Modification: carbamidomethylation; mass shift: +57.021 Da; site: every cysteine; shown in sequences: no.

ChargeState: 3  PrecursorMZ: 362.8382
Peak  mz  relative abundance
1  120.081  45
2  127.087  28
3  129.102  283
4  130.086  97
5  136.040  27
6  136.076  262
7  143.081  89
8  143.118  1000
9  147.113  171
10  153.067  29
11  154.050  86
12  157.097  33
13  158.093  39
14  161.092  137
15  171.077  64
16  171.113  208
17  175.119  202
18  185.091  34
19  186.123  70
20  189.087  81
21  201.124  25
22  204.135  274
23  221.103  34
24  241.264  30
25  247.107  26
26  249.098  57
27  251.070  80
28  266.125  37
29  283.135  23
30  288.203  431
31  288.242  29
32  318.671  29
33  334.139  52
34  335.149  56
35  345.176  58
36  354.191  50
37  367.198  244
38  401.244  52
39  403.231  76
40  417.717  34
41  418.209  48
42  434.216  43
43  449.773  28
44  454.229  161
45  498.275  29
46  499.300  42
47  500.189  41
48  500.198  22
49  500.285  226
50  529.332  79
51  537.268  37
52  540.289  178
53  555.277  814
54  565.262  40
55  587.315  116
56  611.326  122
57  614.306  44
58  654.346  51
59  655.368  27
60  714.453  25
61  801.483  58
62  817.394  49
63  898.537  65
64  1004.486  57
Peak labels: 175.119 = y1, 288.203 = y2, 403.231 = y3, 500.285 = y4, 587.315 = y5, 500.189 = b4, 158.093 = y1-NH3, 417.717 = y7-H2O++, 418.209 = y7-NH3++, 171.077 = b2-CH4SO
Ranking:
1. SM[+15.9949]QHSPN[+0.9840]LR | strong, 95%
Mass error: +0.3 ppm
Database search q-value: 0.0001
Species: Homo sapiens
Order taken from the database: S1-H4

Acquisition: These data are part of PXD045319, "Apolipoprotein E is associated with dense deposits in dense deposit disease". The sample under study is from Homo sapiens. The study compares the glomerular proteome of two forms of C3 glomerulopathy, dense deposit disease and C3 glomerulonephritis, to explain why deposits appear dense only in dense deposit disease. Glomeruli were laser-microdissected from kidney biopsies of patient cases and controls and analysed by label-free LC-MS/MS. Sample details: material: laser-microdissected glomeruli (FFPE kidney biopsy). Proteins were digested with trypsin.